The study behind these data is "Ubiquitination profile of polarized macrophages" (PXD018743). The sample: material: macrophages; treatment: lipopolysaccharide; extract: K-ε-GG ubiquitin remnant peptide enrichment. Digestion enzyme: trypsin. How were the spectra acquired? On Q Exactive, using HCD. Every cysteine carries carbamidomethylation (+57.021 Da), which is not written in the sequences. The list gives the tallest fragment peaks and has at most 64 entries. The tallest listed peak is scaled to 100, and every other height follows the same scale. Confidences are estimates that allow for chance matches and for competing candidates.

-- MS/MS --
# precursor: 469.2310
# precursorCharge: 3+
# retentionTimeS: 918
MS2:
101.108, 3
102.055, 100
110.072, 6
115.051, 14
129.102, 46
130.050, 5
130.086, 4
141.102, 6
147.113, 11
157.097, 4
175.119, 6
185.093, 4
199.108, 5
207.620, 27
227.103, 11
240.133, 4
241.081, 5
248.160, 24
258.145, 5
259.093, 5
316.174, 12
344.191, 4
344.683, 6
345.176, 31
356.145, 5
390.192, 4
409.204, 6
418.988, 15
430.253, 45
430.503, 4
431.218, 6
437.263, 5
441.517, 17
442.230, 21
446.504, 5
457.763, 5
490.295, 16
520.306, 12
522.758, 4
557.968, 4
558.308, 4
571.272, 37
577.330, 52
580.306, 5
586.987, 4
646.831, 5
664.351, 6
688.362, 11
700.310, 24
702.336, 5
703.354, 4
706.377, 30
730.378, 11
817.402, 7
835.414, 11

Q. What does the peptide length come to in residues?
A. 11 residues.

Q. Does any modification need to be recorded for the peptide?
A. Yes, specifically a diglycine remnant of ubiquitin on K9.

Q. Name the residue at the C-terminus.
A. It is lysine (K).

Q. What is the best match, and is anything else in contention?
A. KESPEEESK[GG]TK
Posterior probability: 0.99
Close rivals: n/a

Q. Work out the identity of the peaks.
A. 102.06 immonium E; 577.33 y4+; 129.10 y1-H2O+; 571.27 b5+; 345.18 b3+; 706.38 y5+; 248.16 y2+; 700.31 b6+; 442.23 b4+; 490.30 y3+; 147.11 y1+; 688.36 y5-H2O+; 835.41 y6+; 227.10 internal PE; 817.40 y6-H2O+; 344.68 y5-H2O++; 409.20 y6-H2O++; 199.11 internal PE-CO; 241.08 internal EE-H2O; 258.15 b2+; 356.15 internal PEE; 259.09 internal EE; 240.13 b2-H2O+; 344.19 internal K[GG]T; 185.09 internal SP; 157.10 internal SP-CO; 130.09 y1-NH3+; 101.11 a1+

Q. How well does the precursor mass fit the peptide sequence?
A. From the calculated m/z, 469.2317, an error of -1.5 ppm follows.

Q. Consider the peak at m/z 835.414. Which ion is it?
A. Ion: y6+. m/z: 835.414. Corresponds to the last 6 residues (EESKTK), charge 1+.

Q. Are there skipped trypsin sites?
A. The sequence shows 1: after K1.

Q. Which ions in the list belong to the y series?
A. y1, y2, y3, y4, y5 and y6.